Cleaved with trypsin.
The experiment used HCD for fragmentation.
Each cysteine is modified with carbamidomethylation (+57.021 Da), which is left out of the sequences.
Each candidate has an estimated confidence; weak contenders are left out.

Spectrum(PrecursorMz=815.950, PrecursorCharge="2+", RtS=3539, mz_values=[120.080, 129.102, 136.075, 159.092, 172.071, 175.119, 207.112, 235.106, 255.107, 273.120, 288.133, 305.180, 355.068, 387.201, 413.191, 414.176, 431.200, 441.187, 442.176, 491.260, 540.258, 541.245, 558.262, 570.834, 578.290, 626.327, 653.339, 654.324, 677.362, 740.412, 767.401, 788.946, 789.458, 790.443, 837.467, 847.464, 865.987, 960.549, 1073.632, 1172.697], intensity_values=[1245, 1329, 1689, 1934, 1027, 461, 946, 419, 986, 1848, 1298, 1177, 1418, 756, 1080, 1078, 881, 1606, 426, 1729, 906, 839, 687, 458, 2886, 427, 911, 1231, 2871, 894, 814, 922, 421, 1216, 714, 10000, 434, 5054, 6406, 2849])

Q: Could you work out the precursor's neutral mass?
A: 1629.885 Da, i.e. (m/z − 1.00728) × 2.

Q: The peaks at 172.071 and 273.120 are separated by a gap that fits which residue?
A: Between the peaks lies a gap of 101.049, matching threonine (T), for which the residue mass is 101.048.

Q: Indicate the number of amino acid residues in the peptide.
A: Peptide length = 15 residues.

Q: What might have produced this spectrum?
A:
* GNTWVLIGIVSWGTK (very strong, 99%)

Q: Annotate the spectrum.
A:
305.180	y3
491.260	y4
578.290	y5
677.362	y6
790.443	y7
847.464	y8
960.549	y9
1073.632	y10
1172.697	y11
172.071	b2
273.120	b3
558.262	b5
129.102	y1-H2O
255.107	b3-H2O
441.187	b4-H2O
442.176	b4-NH3
540.258	b5-H2O
541.245	b5-NH3
653.339	b6-H2O
654.324	b6-NH3
767.401	b7-NH3
288.133	int(TW)
387.201	int(TWV)
159.092	Imm-W

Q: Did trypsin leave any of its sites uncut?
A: No, none.